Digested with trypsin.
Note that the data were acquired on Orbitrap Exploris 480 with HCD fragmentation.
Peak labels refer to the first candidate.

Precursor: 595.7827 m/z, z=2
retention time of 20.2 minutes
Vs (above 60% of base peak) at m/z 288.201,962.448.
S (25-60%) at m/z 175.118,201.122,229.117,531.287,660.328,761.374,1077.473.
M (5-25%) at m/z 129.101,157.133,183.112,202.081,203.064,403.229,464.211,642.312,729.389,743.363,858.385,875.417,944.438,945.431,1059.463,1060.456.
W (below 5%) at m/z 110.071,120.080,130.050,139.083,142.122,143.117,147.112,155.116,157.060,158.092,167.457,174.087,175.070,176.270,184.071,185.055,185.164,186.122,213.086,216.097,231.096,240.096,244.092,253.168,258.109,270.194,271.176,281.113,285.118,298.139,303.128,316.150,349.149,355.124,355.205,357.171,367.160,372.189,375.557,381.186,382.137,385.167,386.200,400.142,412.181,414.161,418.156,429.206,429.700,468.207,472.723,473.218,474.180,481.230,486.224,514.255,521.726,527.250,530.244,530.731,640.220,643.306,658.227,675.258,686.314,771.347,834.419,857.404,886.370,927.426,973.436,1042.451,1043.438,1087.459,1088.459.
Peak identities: y1-NH3 158.092; int SN-CO 174.087; int DS-CO 175.070; y1 175.118; int SN-H2O 184.071; int DS-H2O 185.055; a2 201.122; int SN 202.081; int DS 203.064; int TE-H2O 213.086; int NT 216.097; b2 229.117; int TE 231.096; int QD 244.092; y2-NH3 271.176; int SNT-H2O 285.118; y2 288.201; b3-H2O 298.139; int SNT 303.128; b3 316.150; y6-H2O++ 372.189; y6++ 381.186; y3-NH3 386.200; y3 403.229; b4-H2O 412.181; int DSNT 418.156; y7-H2O++ 429.206; y7-NH3++ 429.700; y8-H2O++ 472.723; y8-NH3++ 473.218; int TEQD 474.180; y4-NH3 514.255; y9-NH3++ 530.731; y4 531.287; y5-H2O 642.312; y5-NH3 643.306; y5 660.328; y6-H2O 743.363; y6 761.374; y7-H2O 857.404; y7-NH3 858.385; y7 875.417; y8-H2O 944.438; y8 962.448; y9-H2O 1059.463; y9-NH3 1060.456; y9 1077.473
Top hit: LDSNTEQDIR - 99%
Monoisotopic mass: 1189.5575 Da
Intensity explained: 80%
Bonds covered: 9 of 9
Measured neutral mass: 1189.551 Da